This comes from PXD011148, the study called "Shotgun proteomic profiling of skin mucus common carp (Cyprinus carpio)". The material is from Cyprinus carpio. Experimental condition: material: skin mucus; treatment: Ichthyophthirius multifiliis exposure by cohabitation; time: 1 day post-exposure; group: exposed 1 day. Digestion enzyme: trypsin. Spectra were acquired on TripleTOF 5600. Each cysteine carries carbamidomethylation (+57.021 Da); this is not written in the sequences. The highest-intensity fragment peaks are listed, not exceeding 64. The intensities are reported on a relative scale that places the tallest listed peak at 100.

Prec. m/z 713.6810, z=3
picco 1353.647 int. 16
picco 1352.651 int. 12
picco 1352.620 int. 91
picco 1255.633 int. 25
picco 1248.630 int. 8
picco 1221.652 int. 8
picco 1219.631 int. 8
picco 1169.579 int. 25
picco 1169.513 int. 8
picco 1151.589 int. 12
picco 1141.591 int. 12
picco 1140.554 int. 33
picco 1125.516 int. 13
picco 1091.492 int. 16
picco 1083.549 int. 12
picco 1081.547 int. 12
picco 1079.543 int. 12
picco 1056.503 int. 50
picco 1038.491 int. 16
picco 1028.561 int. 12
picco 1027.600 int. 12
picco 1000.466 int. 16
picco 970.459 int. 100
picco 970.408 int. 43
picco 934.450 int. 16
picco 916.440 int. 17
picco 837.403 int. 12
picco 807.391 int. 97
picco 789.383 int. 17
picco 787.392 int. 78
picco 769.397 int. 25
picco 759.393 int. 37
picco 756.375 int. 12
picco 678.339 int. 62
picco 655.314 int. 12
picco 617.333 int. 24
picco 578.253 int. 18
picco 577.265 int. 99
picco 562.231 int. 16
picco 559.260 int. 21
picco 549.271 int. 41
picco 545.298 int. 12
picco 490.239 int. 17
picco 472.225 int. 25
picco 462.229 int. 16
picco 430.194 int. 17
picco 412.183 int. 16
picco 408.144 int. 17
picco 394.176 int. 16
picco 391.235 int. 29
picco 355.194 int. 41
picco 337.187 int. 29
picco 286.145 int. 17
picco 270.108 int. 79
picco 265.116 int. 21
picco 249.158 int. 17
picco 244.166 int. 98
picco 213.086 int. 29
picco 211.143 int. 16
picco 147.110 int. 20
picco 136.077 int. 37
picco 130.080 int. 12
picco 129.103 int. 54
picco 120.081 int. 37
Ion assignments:
* 147.110 = y1+
* 244.166 = y2+
* 391.235 = y3+
* 678.339 = y6+
* 807.391 = y7+
* 970.459 = y8+
* 1083.549 = y9+
* 1140.554 = y10+
* 1352.651 = y12+
* 286.145 = b3+
* 430.194 = b5+
* 577.265 = b6+
* 787.392 = b8+
* 1056.503 = b11+
* 1169.579 = b12+
* 129.103 = y1-H2O+
* 545.298 = y5-H2O+
* 789.383 = y7-H2O+
* 412.183 = b5-H2O+
* 559.260 = b6-H2O+
* 769.397 = b8-H2O+
* 1038.491 = b11-H2O+
* 1151.589 = b12-H2O+
* 549.271 = a6+
* 1141.591 = a12+
* 211.143 = internal PL
* 213.086 = internal PD
* 270.108 = internal PDG
* 408.144 = internal YED
* 120.081 = immonium F
* 136.077 = immonium Y
* 1353.647 = y12+ 13C
Peptide candidates:
1) SPTSGFPLPDGLYEDATFPK	0.99
Modifications: none
Calculated mass: 2138.0208 Da
Bonds covered: 12 of 19
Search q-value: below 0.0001
Measured neutral mass: 2138.021 Da
Order not shown by the fragments: S1-T3, S4-G5, P7-L8, P9-D10, D15-T17